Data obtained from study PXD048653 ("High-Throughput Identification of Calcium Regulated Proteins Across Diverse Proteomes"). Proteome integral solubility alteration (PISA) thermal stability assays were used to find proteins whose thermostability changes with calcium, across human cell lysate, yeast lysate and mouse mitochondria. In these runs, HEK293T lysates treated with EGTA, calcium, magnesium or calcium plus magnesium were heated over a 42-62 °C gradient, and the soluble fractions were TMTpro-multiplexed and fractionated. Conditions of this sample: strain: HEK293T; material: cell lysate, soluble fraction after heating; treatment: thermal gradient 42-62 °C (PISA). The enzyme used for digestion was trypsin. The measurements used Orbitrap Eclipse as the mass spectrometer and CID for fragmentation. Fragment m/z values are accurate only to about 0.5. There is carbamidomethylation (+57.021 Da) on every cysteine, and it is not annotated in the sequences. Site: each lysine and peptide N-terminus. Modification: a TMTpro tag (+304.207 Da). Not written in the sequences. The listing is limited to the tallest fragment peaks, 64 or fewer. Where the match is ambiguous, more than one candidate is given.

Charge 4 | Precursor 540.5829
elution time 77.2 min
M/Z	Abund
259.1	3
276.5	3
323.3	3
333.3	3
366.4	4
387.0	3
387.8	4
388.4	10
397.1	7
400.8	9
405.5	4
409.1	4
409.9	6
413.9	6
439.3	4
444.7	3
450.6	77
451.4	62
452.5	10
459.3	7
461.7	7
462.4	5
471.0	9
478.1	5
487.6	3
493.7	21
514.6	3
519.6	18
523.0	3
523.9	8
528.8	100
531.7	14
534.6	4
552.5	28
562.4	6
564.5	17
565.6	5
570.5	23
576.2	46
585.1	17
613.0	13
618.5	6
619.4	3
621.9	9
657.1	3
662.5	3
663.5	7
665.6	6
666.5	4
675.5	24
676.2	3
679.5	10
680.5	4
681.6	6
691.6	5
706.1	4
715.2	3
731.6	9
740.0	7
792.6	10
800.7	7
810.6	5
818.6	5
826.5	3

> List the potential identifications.
  LEALSVKEETK | 99%

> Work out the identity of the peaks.
- b5-H2O^2, 400.8
- b6-H2O^2, 450.6
- y2, 552.5
- y5-H2O^2, 613.0
- b3, 618.5
- b3 M+1, 619.4
- y5^2, 621.9
- b7^2, 675.5
- y3, 681.6
- b4, 731.6
- y4-H2O, 792.6
- y4, 810.6
- b5, 818.6

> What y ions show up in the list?
y2, y3, y4 and y5.

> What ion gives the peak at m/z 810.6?
At m/z 810.6: y4, corresponding to the last 4 residues (EETK), charge 1+.

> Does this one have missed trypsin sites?
1 (after K7).